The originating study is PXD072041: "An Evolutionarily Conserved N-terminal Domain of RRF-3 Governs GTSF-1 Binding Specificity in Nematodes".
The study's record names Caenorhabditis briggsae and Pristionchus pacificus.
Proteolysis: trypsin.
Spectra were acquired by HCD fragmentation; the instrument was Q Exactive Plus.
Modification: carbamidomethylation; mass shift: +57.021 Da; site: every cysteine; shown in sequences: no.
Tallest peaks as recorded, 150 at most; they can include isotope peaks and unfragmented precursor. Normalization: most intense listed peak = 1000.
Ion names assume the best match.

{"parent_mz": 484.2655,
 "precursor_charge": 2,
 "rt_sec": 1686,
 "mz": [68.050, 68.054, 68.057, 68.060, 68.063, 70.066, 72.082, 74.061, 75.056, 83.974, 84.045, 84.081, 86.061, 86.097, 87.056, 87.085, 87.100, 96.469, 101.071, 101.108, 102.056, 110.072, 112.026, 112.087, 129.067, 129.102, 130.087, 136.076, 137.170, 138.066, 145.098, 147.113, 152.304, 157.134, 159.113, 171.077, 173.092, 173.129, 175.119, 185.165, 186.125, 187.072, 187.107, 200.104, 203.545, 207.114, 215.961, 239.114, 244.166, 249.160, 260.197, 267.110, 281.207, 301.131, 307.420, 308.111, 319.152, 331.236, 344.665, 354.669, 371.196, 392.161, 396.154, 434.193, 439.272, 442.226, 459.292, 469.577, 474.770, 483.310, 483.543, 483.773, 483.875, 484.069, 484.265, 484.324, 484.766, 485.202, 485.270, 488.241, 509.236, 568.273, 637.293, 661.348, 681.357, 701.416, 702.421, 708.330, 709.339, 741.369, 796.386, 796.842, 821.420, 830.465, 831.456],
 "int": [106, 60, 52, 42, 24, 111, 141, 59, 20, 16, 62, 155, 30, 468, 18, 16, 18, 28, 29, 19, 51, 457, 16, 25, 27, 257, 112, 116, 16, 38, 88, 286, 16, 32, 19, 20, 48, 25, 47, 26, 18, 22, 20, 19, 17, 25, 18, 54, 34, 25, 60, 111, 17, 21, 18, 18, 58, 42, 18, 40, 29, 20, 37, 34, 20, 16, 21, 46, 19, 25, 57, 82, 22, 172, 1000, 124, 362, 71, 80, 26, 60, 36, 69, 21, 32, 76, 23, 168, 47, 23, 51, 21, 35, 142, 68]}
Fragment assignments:
147.113,y1 +K
260.197,y2 +L
331.236,y3 +A
459.292,y4 +Q
701.416,y6 +EI
830.465,y7 +E
267.110,b2 +HE
396.154,b3 +E
509.236,b4 +I
637.293,b5 +Q
319.152,b5²⁺
708.330,b6 +A
354.669,b6²⁺
821.420,b7 +L
129.102,y1-H2O
130.087,y1-NH3
239.114,a2
484.265,p²⁺
200.104,internal-QA
371.196,internal-EIQ
84.045,imm. E-H2O
84.081,imm. K-NH3
86.097,imm. L/I
101.071,imm. Q
101.108,imm. K
102.056,imm. E
110.072,imm. H
87.100,imm. L/I iso1
484.766,p²⁺ iso1
485.270,p²⁺ iso2
702.421,y6 iso1
709.339,b6 iso1
Top candidate: HEEIQALK
Probability correct: 99%
Alternative assignments: none in contention
Molecular formula: C42H70N12O14 | Calculated mass: 966.5134 Da | Order not shown by the fragments: none